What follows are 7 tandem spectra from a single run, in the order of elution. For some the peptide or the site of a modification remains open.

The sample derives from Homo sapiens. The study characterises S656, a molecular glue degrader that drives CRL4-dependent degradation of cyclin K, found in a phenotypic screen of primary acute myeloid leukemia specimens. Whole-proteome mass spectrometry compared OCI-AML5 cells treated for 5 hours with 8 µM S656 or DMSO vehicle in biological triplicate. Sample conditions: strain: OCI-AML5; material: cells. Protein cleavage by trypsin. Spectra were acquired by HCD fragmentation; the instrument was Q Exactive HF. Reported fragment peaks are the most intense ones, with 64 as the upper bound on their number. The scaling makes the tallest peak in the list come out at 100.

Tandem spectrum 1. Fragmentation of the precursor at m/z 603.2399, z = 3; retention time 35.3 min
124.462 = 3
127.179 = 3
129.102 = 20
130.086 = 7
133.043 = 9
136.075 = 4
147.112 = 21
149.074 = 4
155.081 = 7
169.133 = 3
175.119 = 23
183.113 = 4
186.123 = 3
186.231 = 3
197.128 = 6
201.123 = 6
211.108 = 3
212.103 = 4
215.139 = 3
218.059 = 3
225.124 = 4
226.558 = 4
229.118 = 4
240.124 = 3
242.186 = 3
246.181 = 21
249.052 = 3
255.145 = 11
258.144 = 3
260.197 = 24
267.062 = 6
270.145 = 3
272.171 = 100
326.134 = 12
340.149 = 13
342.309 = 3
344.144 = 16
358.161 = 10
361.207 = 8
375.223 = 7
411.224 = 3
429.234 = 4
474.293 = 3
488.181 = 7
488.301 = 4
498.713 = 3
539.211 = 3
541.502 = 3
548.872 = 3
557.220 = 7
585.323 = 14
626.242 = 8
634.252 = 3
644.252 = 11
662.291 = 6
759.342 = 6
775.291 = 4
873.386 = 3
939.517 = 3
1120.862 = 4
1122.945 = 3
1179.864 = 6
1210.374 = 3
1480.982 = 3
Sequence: [Delta:H(2)C(2)]-KDDGDSMC[Carbamidomethyl]GGPGMSDPR
Confidence: 50%
Other candidates: none
Ions assigned:
124.462 = 3 [?]
127.179 = 3 [?]
129.102 = 20 [?]
130.086 = 7 [?]
133.043 = 9 [C(cam) immonium]
136.075 = 4 [?]
147.112 = 21 [?]
149.074 = 4 [?]
155.081 = 7 [?]
169.133 = 3 [?]
175.119 = 23 [y1]
183.113 = 4 [?]
186.123 = 3 [?]
186.231 = 3 [?]
197.128 = 6 [?]
201.123 = 6 [?]
211.108 = 3 [?]
212.103 = 4 [int GGP]
215.139 = 3 [?]
218.059 = 3 [?]
225.124 = 4 [?]
226.558 = 4 [?]
229.118 = 4 [?]
240.124 = 3 [?]
242.186 = 3 [?]
246.181 = 21 [?]
249.052 = 3 [?]
255.145 = 11 [y2-NH3]
258.144 = 3 [?]
260.197 = 24 [?]
267.062 = 6 [?]
270.145 = 3 [b2]
272.171 = 100 [y2]
326.134 = 12 [?]
340.149 = 13 [?]
342.309 = 3 [?]
344.144 = 16 [?]
358.161 = 10 [?]
361.207 = 8 [?]
375.223 = 7 [?]
411.224 = 3 [?]
429.234 = 4 [?]
474.293 = 3 [?]
488.181 = 7 [int PGMSD]
488.301 = 4 [?]
498.713 = 3 [?]
539.211 = 3 [b5-H2O]
541.502 = 3 [?]
548.872 = 3 [?]
557.220 = 7 [b5]
585.323 = 14 [?]
626.242 = 8 [?]
634.252 = 3 [?]
644.252 = 11 [b6]
662.291 = 6 [y6]
759.342 = 6 [y7]
775.291 = 4 [b7]
873.386 = 3 [y9]
939.517 = 3 [?]
1120.862 = 4 [?]
1122.945 = 3 [?]
1179.864 = 6 [?]
1210.374 = 3 [?]
1480.982 = 3 [?]

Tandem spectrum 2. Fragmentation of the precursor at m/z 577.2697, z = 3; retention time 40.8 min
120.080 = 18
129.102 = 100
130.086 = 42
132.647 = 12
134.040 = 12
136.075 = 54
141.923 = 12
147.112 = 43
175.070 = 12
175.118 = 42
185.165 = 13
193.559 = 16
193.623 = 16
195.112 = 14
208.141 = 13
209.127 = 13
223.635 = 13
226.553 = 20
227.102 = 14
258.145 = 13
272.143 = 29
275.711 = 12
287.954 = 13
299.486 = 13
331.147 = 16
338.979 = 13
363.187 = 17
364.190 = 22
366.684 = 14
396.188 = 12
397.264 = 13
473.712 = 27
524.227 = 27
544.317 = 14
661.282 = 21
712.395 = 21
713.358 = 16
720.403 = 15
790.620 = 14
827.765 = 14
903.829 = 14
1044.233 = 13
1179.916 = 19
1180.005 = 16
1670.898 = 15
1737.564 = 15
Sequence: [Delta:H(2)C(2)]-C[Carbamidomethyl]LSHHVADAYTSSQK
Confidence: 35%
Other candidates: none
Ions assigned:
120.080 = 18 [?]
129.102 = 100 [y1-H2O]
130.086 = 42 [y1-NH3]
132.647 = 12 [?]
134.040 = 12 [?]
136.075 = 54 [Y immonium]
141.923 = 12 [?]
147.112 = 43 [y1]
175.070 = 12 [?]
175.118 = 42 [?]
185.165 = 13 [?]
193.559 = 16 [?]
193.623 = 16 [?]
195.112 = 14 [?]
208.141 = 13 [?]
209.127 = 13 [?]
223.635 = 13 [?]
226.553 = 20 [?]
227.102 = 14 [?]
258.145 = 13 [y2-NH3]
272.143 = 29 [a2]
275.711 = 12 [?]
287.954 = 13 [?]
299.486 = 13 [?]
331.147 = 16 [b5(2+)]
338.979 = 13 [?]
363.187 = 17 [?]
364.190 = 22 [?]
366.684 = 14 [?]
396.188 = 12 [?]
397.264 = 13 [?]
473.712 = 27 [b8(2+)]
524.227 = 27 [b4]
544.317 = 14 [?]
661.282 = 21 [b5]
712.395 = 21 [?]
713.358 = 16 [?]
720.403 = 15 [?]
790.620 = 14 [?]
827.765 = 14 [?]
903.829 = 14 [?]
1044.233 = 13 [?]
1179.916 = 19 [?]
1180.005 = 16 [?]
1670.898 = 15 [?]
1737.564 = 15 [?]

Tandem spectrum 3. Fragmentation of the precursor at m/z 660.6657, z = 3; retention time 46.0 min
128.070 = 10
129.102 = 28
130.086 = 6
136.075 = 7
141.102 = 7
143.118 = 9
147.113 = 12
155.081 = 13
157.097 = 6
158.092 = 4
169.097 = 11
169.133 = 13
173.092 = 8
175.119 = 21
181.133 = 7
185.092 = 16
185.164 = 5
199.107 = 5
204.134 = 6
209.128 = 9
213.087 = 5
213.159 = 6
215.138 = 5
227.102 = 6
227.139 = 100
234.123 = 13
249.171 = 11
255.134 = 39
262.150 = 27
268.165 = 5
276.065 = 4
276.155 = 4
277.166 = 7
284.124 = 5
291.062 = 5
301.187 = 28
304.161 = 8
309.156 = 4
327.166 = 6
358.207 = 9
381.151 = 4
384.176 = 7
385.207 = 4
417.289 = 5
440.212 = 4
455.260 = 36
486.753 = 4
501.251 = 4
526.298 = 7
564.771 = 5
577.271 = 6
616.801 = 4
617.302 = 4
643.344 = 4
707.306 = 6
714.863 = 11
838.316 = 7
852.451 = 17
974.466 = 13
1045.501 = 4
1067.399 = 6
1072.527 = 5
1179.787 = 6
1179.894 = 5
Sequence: [Delta:H(2)C(2)]-EVEPAPVGGEHPSAAAPGPGK
Confidence: 90%
Other candidates: none
Calculated mass: 1978.9749 Da | Bonds covered: 11 of 20
Ions assigned:
128.070 = 10 [a1]
129.102 = 28 [y1-H2O]
130.086 = 6 [y1-NH3]
136.075 = 7 [?]
141.102 = 7 [int PA-CO]
143.118 = 9 [?]
147.113 = 12 [y1]
155.081 = 13 [int PG]
157.097 = 6 [int VG]
158.092 = 4 [?]
169.097 = 11 [int PA]
169.133 = 13 [?]
173.092 = 8 [?]
175.119 = 21 [?]
181.133 = 7 [?]
185.092 = 16 [int PS]
185.164 = 5 [?]
199.107 = 5 [int EP-CO]
204.134 = 6 [y2]
209.128 = 9 [?]
213.087 = 5 [?]
213.159 = 6 [?]
215.138 = 5 [?]
227.102 = 6 [int EP]
227.139 = 100 [a2]
234.123 = 13 [?]
249.171 = 11 [?]
255.134 = 39 [b2]
262.150 = 27 [?]
268.165 = 5 [int APV]
276.065 = 4 [?]
276.155 = 4 [?]
277.166 = 7 [?]
284.124 = 5 [?]
291.062 = 5 [?]
301.187 = 28 [y3]
304.161 = 8 [?]
309.156 = 4 [int PGPG]
327.166 = 6 [int PSAA]
358.207 = 9 [y4]
381.151 = 4 [int GGEH]
384.176 = 7 [b3]
385.207 = 4 [?]
417.289 = 5 [?]
440.212 = 4 [int PVGGE]
455.260 = 36 [y5]
486.753 = 4 [?]
501.251 = 4 [?]
526.298 = 7 [y6]
564.771 = 5 [b11(2+)]
577.271 = 6 [int PVGGEH]
616.801 = 4 [y14(2+)]
617.302 = 4 [y14(2+) 13C]
643.344 = 4 [?]
707.306 = 6 [?]
714.863 = 11 [y16(2+)]
838.316 = 7 [?]
852.451 = 17 [y10]
974.466 = 13 [?]
1045.501 = 4 [?]
1067.399 = 6 [?]
1072.527 = 5 [?]
1179.787 = 6 [?]
1179.894 = 5 [?]

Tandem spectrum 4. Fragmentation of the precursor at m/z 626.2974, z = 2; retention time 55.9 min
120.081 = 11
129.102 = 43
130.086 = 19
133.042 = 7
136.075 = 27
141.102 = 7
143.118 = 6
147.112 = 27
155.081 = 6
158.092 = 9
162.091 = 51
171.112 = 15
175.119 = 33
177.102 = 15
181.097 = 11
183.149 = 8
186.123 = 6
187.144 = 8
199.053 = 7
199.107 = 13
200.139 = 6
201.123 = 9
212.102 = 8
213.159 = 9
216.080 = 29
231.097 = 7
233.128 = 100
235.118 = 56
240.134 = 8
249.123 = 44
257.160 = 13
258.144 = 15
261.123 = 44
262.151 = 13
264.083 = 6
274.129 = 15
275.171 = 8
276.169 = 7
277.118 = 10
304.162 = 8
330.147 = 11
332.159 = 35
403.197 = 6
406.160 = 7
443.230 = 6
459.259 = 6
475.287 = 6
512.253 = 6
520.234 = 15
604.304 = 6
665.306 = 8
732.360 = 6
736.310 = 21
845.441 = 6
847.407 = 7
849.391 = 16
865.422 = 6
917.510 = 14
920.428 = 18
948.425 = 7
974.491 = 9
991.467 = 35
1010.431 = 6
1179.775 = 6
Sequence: [Delta:H(2)C(2)]-AYAALTDEESR
Confidence: 80%
Other candidates: none
Ions assigned:
120.081 = 11 [?]
129.102 = 43 [?]
130.086 = 19 [?]
133.042 = 7 [?]
136.075 = 27 [Y immonium]
141.102 = 7 [?]
143.118 = 6 [?]
147.112 = 27 [?]
155.081 = 6 [?]
158.092 = 9 [y1-NH3]
162.091 = 51 [?]
171.112 = 15 [?]
175.119 = 33 [y1]
177.102 = 15 [?]
181.097 = 11 [?]
183.149 = 8 [?]
186.123 = 6 [?]
187.144 = 8 [?]
199.053 = 7 [?]
199.107 = 13 [?]
200.139 = 6 [?]
201.123 = 9 [?]
212.102 = 8 [?]
213.159 = 9 [?]
216.080 = 29 [?]
231.097 = 7 [?]
233.128 = 100 [a2]
235.118 = 56 [?]
240.134 = 8 [?]
249.123 = 44 [?]
257.160 = 13 [?]
258.144 = 15 [?]
261.123 = 44 [b2]
262.151 = 13 [y2]
264.083 = 6 [?]
274.129 = 15 [?]
275.171 = 8 [?]
276.169 = 7 [?]
277.118 = 10 [?]
304.162 = 8 [a3]
330.147 = 11 [?]
332.159 = 35 [b3]
403.197 = 6 [b4]
406.160 = 7 [?]
443.230 = 6 [?]
459.259 = 6 [?]
475.287 = 6 [?]
512.253 = 6 [?]
520.234 = 15 [y4]
604.304 = 6 [?]
665.306 = 8 [?]
732.360 = 6 [b7]
736.310 = 21 [y6]
845.441 = 6 [?]
847.407 = 7 [?]
849.391 = 16 [y7]
865.422 = 6 [?]
917.510 = 14 [?]
920.428 = 18 [y8]
948.425 = 7 [?]
974.491 = 9 [?]
991.467 = 35 [y9]
1010.431 = 6 [?]
1179.775 = 6 [?]

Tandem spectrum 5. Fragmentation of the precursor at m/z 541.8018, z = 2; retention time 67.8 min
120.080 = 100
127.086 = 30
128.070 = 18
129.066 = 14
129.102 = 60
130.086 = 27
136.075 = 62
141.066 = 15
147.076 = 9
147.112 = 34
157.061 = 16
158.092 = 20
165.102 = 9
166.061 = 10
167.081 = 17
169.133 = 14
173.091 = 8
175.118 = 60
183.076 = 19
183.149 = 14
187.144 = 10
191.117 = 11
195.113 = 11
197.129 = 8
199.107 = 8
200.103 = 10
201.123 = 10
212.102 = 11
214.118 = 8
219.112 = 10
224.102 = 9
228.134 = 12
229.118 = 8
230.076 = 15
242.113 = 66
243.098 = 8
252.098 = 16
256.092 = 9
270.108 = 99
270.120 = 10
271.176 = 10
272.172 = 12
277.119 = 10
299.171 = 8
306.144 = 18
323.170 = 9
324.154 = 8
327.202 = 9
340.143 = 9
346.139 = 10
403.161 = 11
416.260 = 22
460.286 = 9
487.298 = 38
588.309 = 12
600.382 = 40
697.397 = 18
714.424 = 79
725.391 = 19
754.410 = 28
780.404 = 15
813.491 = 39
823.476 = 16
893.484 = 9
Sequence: [Delta:H(2)C(2)]-ENVNLAQIR
Confidence: 85%
Other candidates: none
Calculated mass: 1081.5880 Da | Bonds covered: 6 of 8
Ions assigned:
120.080 = 100 [?]
127.086 = 30 [?]
128.070 = 18 [a1]
129.066 = 14 [?]
129.102 = 60 [?]
130.086 = 27 [?]
136.075 = 62 [?]
141.066 = 15 [?]
147.076 = 9 [?]
147.112 = 34 [?]
157.061 = 16 [?]
158.092 = 20 [y1-NH3]
165.102 = 9 [?]
166.061 = 10 [?]
167.081 = 17 [?]
169.133 = 14 [?]
173.091 = 8 [?]
175.118 = 60 [y1]
183.076 = 19 [?]
183.149 = 14 [?]
187.144 = 10 [?]
191.117 = 11 [?]
195.113 = 11 [?]
197.129 = 8 [?]
199.107 = 8 [?]
200.103 = 10 [?]
201.123 = 10 [?]
212.102 = 11 [?]
214.118 = 8 [?]
219.112 = 10 [?]
224.102 = 9 [?]
228.134 = 12 [?]
229.118 = 8 [?]
230.076 = 15 [?]
242.113 = 66 [a2]
243.098 = 8 [?]
252.098 = 16 [b2-H2O]
256.092 = 9 [?]
270.108 = 99 [b2]
270.120 = 10 [?]
271.176 = 10 [y2-NH3]
272.172 = 12 [?]
277.119 = 10 [?]
299.171 = 8 [int NLA]
306.144 = 18 [?]
323.170 = 9 [?]
324.154 = 8 [?]
327.202 = 9 [int VNL]
340.143 = 9 [?]
346.139 = 10 [?]
403.161 = 11 [?]
416.260 = 22 [y3]
460.286 = 9 [?]
487.298 = 38 [y4]
588.309 = 12 [?]
600.382 = 40 [y5]
697.397 = 18 [y6-NH3]
714.424 = 79 [y6]
725.391 = 19 [?]
754.410 = 28 [?]
780.404 = 15 [?]
813.491 = 39 [y7]
823.476 = 16 [?]
893.484 = 9 [?]

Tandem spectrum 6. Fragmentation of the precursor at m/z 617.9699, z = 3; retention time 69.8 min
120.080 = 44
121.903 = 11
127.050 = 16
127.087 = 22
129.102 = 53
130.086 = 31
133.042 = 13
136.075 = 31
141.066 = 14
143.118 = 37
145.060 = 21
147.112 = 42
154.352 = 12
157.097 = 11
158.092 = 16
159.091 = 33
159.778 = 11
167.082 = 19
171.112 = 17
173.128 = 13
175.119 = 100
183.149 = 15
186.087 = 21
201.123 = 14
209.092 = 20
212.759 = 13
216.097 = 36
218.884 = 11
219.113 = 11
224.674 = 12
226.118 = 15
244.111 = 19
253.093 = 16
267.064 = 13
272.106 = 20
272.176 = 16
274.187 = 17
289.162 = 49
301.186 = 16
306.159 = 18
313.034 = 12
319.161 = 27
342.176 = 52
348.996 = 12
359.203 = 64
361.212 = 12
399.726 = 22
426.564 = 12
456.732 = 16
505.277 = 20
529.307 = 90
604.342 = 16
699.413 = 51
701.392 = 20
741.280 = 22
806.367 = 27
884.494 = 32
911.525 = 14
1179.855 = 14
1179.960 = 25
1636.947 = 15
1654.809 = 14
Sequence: [Delta:H(2)C(2)]-NMMNHSQVGQGIGIPSR
Confidence: 90%
Other candidates: none
Calculated mass: 1850.8880 Da | Bonds covered: 8 of 16
Ions assigned:
120.080 = 44 [?]
121.903 = 11 [?]
127.050 = 16 [?]
127.087 = 22 [?]
129.102 = 53 [?]
130.086 = 31 [?]
133.042 = 13 [?]
136.075 = 31 [?]
141.066 = 14 [b1]
143.118 = 37 [?]
145.060 = 21 [?]
147.112 = 42 [?]
154.352 = 12 [?]
157.097 = 11 [?]
158.092 = 16 [y1-NH3]
159.091 = 33 [?]
159.778 = 11 [?]
167.082 = 19 [?]
171.112 = 17 [?]
173.128 = 13 [?]
175.119 = 100 [y1]
183.149 = 15 [?]
186.087 = 21 [?]
201.123 = 14 [?]
209.092 = 20 [?]
212.759 = 13 [?]
216.097 = 36 [?]
218.884 = 11 [?]
219.113 = 11 [?]
224.674 = 12 [?]
226.118 = 15 [?]
244.111 = 19 [a2]
253.093 = 16 [?]
267.064 = 13 [?]
272.106 = 20 [b2]
272.176 = 16 [?]
274.187 = 17 [?]
289.162 = 49 [?]
301.186 = 16 [?]
306.159 = 18 [?]
313.034 = 12 [?]
319.161 = 27 [?]
342.176 = 52 [y3-NH3]
348.996 = 12 [?]
359.203 = 64 [y3]
361.212 = 12 [?]
399.726 = 22 [?]
426.564 = 12 [?]
456.732 = 16 [?]
505.277 = 20 [?]
529.307 = 90 [y5]
604.342 = 16 [?]
699.413 = 51 [y7]
701.392 = 20 [?]
741.280 = 22 [b6]
806.367 = 27 [?]
884.494 = 32 [y9]
911.525 = 14 [?]
1179.855 = 14 [?]
1179.960 = 25 [?]
1636.947 = 15 [?]
1654.809 = 14 [?]

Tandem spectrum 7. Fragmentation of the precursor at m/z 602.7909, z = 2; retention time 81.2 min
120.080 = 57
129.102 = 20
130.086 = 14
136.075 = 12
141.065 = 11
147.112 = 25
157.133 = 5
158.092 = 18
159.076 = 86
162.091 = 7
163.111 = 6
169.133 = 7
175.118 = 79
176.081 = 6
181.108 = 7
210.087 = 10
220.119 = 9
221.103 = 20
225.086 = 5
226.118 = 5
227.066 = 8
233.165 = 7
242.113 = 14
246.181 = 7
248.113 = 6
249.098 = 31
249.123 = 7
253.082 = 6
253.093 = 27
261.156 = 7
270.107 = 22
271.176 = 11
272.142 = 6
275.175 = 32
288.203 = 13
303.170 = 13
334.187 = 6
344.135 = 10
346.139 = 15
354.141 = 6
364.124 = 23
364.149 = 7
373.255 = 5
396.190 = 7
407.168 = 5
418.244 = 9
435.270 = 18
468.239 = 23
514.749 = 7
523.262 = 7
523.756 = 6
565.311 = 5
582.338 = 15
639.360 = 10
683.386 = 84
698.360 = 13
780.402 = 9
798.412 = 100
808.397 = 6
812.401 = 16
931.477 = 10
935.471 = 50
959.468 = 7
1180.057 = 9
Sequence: [Delta:H(2)C(2)]-DQHDTFFLR
Confidence: 90%
Other candidates: none
Calculated mass: 1203.5673 Da | Bonds covered: 7 of 8
Ions assigned:
120.080 = 57 [F immonium]
129.102 = 20 [?]
130.086 = 14 [?]
136.075 = 12 [?]
141.065 = 11 [?]
147.112 = 25 [?]
157.133 = 5 [?]
158.092 = 18 [y1-NH3]
159.076 = 86 [?]
162.091 = 7 [?]
163.111 = 6 [?]
169.133 = 7 [?]
175.118 = 79 [y1]
176.081 = 6 [?]
181.108 = 7 [?]
210.087 = 10 [?]
220.119 = 9 [?]
221.103 = 20 [?]
225.086 = 5 [?]
226.118 = 5 [?]
227.066 = 8 [?]
233.165 = 7 [?]
242.113 = 14 [a2]
246.181 = 7 [?]
248.113 = 6 [?]
249.098 = 31 [?]
249.123 = 7 [int TF]
253.082 = 6 [b2-NH3]
253.093 = 27 [int HD]
261.156 = 7 [?]
270.107 = 22 [b2]
271.176 = 11 [y2-NH3]
272.142 = 6 [?]
275.175 = 32 [?]
288.203 = 13 [y2]
303.170 = 13 [?]
334.187 = 6 [?]
344.135 = 10 [?]
346.139 = 15 [int DTF-H2O]
354.141 = 6 [int HDT]
364.124 = 23 [?]
364.149 = 7 [int DTF]
373.255 = 5 [?]
396.190 = 7 [int TFF]
407.168 = 5 [b3]
418.244 = 9 [y3-NH3]
435.270 = 18 [y3]
468.239 = 23 [y7(2+)]
514.749 = 7 [?]
523.262 = 7 [y8-H2O(2+)]
523.756 = 6 [y8-NH3(2+)]
565.311 = 5 [y4-NH3]
582.338 = 15 [y4]
639.360 = 10 [?]
683.386 = 84 [y5]
698.360 = 13 [?]
780.402 = 9 [y6-H2O]
798.412 = 100 [y6]
808.397 = 6 [?]
812.401 = 16 [?]
931.477 = 10 [?]
935.471 = 50 [y7]
959.468 = 7 [?]
1180.057 = 9 [?]